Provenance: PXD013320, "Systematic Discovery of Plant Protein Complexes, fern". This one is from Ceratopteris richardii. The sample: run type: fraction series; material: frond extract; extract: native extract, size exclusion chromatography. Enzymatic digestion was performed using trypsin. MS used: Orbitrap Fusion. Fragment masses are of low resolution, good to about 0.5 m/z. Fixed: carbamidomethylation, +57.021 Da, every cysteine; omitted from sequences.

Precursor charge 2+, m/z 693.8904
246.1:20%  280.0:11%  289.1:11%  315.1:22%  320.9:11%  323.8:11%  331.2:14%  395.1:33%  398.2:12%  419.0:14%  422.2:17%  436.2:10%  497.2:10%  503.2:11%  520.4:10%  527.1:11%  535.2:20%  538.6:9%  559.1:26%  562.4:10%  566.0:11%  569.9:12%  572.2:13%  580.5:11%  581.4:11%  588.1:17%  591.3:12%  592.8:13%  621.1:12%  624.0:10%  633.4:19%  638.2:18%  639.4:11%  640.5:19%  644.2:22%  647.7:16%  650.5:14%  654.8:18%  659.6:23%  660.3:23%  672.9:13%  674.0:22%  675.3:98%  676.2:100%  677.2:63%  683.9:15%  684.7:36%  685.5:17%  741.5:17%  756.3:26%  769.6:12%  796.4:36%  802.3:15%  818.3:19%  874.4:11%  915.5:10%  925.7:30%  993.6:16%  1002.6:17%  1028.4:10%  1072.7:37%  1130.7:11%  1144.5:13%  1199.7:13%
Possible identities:
1) NSLFELNPIALR 0.90
Elemental formula: C63H103N17O18
Precursor mass error: -0.3 ppm
Cleavages seen: 6 of 11
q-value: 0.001
Residues whose order the peaks leave open: N1-L3, L6-N7, A10-R12
Annotation: y7 796.4 | y8 925.7 | y9 1072.7 | b3 315.1 | b5 591.3 | b7 818.3 | b8 915.5 | b9 1028.4 | prec-H2O++ 684.7